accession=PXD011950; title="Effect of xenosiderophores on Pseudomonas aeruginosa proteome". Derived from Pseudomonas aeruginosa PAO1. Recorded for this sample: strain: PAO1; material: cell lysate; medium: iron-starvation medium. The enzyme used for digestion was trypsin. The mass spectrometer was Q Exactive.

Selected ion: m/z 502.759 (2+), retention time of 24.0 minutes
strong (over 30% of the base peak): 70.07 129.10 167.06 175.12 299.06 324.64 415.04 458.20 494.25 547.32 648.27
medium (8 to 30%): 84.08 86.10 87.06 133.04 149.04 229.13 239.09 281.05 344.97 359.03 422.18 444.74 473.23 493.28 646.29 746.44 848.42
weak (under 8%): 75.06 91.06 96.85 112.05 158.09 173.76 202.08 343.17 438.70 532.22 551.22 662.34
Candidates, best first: {"RADDSTLAR": "99%"}
Theoretical neutral mass: 1003.5047 Da
Share of listed intensity explained: 30%
Bonds covered: 5 of 8
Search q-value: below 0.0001
Protein match: P-type Zn(2+) transporter (PA3690, Q9HXV0)
Position in protein: 319-327
Measured neutral mass: 1003.503 Da
Residues whose order the peaks leave open: A2-D3, S5-T6, L7-A8
Interpreted peaks: [(86.10, "immonium L/I"), (158.09, "y(1)-NH3"), (175.12, "y(1)"), (229.13, "y(2)-NH3"), (343.17, "b(3)"), (458.20, "b(4)"), (494.25, "p-NH3 2+"), (547.32, "y(5)"), (646.29, "b(6)"), (662.34, "y(6)"), (848.42, "y(8)")]